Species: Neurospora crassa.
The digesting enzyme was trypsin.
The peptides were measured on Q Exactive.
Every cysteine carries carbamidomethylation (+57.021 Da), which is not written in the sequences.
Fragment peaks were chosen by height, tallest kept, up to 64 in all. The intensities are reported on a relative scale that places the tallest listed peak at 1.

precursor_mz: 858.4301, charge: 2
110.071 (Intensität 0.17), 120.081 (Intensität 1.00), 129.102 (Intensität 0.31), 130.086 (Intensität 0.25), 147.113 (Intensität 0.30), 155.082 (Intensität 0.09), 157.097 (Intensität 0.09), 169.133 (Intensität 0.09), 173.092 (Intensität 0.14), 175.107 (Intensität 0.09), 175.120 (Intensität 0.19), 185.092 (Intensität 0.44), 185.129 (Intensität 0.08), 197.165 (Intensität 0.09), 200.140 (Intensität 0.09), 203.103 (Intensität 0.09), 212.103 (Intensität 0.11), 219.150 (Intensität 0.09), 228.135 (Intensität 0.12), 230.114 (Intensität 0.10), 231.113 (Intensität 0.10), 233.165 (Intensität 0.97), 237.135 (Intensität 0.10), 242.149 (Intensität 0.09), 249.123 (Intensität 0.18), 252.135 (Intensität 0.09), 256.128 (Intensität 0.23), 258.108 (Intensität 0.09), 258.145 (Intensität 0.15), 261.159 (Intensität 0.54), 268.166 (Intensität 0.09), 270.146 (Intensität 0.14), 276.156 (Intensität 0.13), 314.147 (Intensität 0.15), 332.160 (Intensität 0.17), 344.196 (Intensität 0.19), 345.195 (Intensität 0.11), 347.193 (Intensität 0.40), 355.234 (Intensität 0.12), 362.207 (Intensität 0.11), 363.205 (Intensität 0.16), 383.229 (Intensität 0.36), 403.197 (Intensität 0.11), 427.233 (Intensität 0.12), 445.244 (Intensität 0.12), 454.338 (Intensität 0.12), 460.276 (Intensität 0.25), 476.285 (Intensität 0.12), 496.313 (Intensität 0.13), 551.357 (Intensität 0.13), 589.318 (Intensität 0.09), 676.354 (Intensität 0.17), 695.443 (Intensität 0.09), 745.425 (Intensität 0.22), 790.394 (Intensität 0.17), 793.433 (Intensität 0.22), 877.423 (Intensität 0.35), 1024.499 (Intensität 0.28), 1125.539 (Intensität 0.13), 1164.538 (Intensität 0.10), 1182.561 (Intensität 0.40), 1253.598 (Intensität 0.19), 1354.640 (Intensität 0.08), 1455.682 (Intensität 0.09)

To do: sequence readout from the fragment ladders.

The precursor, m/z 858.4301 with charge state 2+, has neutral mass 1714.846 Da.

y fragments, read from the C-terminus, starting with one water and one proton (19.018):
y1 147.113: +128.095 = K
y2 276.156: +129.043 = E
y3 347.193: +71.037 = A
y4 460.276: +113.083 = L/I
y5 589.318: +129.042 = E
y6 676.354: +87.036 = S
y7 790.394: +114.040 = N
y8 877.423: +87.029 = S
y9 1024.499: +147.076 = F
y10 1125.539: +101.040 = T
y11 1182.561: +57.022 = G
y12 1253.598: +71.037 = A
y13 1354.640: +101.042 = T
y14 1455.682: +101.042 = T
From the end of the y ladder to the whole peptide (MH+): 260.17 = a gap that may be F + L/I (this step gives no order)

b ladder, read from the N-terminal end, beginning with a proton (1.007):
b2 261.159: +260.152 = a gap that may be F + L/I (this step gives no order)
b3 362.207: +101.048 = T

So far the sequence reads [gap 260.152]TTAGTFSNSELAEK, with masses in place of the unread parts. Mass does not tell L from I, so L stands for either.

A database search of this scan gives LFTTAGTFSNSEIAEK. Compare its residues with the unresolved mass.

260.152: LF, 260.152 by calculation
Peptide mass: 1714.841 Da (calculated).

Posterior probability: 99%
Annotation: 120.081 -> F immonium; 129.102 -> y1-H2O; 130.086 -> y1-NH3; 147.113 -> y1; 155.082 -> internal-TA-H2O; 173.092 -> internal-TA; 175.107 -> internal-TT-CO; 185.092 -> internal-TT-H2O; 185.129 -> internal-IA; 203.103 -> internal-TT; 212.103 -> internal-TAG-H2O; 230.114 -> internal-TAG; 231.113 -> internal-FT-H2O; 233.165 -> a2; 249.123 -> internal-FT; 258.145 -> y2-H2O; 261.159 -> b2; 276.156 -> y2; 344.196 -> b3-H2O; 347.193 -> y3; 362.207 -> b3; 445.244 -> b4-H2O; 460.276 -> y4; 589.318 -> y5; 676.354 -> y6; 790.394 -> y7; 877.423 -> y8; 1024.499 -> y9; 1125.539 -> y10; 1164.538 -> y11-H2O; 1182.561 -> y11; 1253.598 -> y12; 1354.640 -> y13; 1455.682 -> y14